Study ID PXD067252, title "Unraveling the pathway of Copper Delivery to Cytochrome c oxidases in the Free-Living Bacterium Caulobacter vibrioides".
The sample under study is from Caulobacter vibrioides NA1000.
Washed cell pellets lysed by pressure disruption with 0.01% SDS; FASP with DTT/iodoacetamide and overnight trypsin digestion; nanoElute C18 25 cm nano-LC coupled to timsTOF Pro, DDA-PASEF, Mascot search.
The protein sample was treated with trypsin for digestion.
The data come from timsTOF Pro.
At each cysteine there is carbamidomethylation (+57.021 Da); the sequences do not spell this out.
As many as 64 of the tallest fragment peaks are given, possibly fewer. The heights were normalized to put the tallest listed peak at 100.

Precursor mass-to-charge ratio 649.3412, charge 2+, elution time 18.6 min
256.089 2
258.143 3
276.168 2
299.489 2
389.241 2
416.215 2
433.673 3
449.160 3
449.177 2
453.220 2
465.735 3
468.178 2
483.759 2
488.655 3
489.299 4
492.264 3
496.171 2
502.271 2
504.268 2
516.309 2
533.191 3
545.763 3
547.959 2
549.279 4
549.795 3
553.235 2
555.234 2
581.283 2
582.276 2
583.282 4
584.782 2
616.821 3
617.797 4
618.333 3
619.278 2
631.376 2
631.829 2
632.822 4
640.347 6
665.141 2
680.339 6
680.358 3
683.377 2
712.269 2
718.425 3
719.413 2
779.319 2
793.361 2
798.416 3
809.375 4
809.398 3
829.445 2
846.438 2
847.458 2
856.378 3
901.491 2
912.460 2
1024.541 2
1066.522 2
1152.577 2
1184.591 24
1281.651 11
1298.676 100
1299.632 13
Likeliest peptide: ISNHEVETLQK - 99%
Modifications: none; Molecular formula: C55H92N16O20; Calculated monoisotopic mass: 1296.6674 Da; Precursor error: +0.4 ppm; Bonds covered: 5 of 10; Source protein: Flagellar FliJ protein (fliJ, B8H364); Location: 11-21; Organism: Caulobacter vibrioides; Precursor neutral mass: 1296.668 Da
Identified fragments: {"258.143": "y2-NH3", "489.299": "y4", "492.264": "y8 2+", "549.279": "y9 2+", "640.347": "prec-H2O 2+", "680.339": "b6", "809.375": "b7", "829.445": "y7-NH3", "1184.591": "y10"}